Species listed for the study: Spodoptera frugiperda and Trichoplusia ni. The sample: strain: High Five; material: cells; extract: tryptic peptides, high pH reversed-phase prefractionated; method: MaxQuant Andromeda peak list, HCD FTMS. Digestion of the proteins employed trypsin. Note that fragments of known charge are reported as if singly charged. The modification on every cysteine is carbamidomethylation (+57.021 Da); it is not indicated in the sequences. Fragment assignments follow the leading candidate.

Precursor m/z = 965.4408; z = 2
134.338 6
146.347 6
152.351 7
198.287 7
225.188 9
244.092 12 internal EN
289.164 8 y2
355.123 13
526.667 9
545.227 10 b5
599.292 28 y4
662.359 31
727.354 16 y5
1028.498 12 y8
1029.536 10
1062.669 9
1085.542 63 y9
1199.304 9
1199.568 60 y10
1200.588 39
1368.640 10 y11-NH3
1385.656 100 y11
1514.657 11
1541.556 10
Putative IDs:
1. ATENEWNGSTLQFYNR 90%
Modified residues: none
Monoisotopic mass: 1928.8653 Da
Precursor error: +0.9 ppm
Share of listed intensity explained: 64%
Cleavages seen: 7 of 15
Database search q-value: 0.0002
Protein's organism: Trichoplusia ni